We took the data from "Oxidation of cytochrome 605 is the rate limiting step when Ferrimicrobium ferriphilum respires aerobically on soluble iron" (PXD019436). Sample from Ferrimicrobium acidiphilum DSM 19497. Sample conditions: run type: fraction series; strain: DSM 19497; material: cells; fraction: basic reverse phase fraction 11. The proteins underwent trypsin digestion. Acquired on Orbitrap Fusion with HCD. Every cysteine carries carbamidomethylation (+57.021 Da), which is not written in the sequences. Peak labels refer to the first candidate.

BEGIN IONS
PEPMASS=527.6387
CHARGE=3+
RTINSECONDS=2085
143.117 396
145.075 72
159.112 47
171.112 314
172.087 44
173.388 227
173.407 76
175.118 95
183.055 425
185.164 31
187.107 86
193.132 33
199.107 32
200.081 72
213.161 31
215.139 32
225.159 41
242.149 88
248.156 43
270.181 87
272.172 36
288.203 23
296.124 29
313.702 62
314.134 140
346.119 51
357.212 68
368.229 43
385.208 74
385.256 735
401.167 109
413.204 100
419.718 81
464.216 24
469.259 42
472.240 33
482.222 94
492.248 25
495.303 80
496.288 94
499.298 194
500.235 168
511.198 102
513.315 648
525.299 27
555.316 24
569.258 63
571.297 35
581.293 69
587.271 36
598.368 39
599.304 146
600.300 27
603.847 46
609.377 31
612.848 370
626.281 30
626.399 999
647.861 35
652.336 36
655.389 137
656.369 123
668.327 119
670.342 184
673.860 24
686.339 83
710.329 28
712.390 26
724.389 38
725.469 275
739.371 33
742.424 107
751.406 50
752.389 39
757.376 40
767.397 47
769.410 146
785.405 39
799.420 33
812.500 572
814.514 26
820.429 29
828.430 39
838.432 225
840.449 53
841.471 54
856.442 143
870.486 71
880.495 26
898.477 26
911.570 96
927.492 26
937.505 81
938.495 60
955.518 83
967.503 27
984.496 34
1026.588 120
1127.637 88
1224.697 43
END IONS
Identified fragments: 175.118 y1, 288.203 y2, 385.256 y3, 193.132 y3++, 513.315 y4, 626.399 y5, 313.702 y5++, 725.469 y6, 812.500 y7, 911.570 y8, 1026.588 y9, 1127.637 y10, 1224.697 y11, 612.848 y11++, 656.369 y12++, 171.112 b2, 270.181 b3, 357.212 b4, 555.316 b6, 670.342 b7, 769.410 b8, 856.442 b9, 955.518 b10, 368.229 y3-NH3, 495.303 y4-H2O, 496.288 y4-NH3, 609.377 y5-NH3, 603.847 y11-H2O++, 647.861 y12-NH3++, 652.336 b7-H2O, 751.406 b8-H2O, 838.432 b9-H2O, 937.505 b10-H2O, 143.117 a2, 159.112 internal VS-CO, 185.164 internal VL-CO, 187.107 internal VS, 199.107 internal PT, 213.161 internal VL, 242.149 internal LQ, 296.124 internal PTD-H2O, 314.134 internal PTD, 385.208 internal VSPT, 401.167 internal SPTD, 413.204 internal PTDV, 500.235 internal PTDVS, 599.304 internal PTDVSV
Sequences that fit: {"AVVSPTDVSVLQPLR": 0.99}
Mods: none
Formula: C70H121N19O22
Monoisotopic mass: 1579.8934 Da
Error: +0.6 ppm
Share of listed intensity explained: 69%
Bonds covered: 13 of 14
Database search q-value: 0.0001
Protein: Sortase family protein (FEAC_29100, A0A0D8FPY8)
Residues: 154-168
Protein's organism: Ferrimicrobium acidiphilum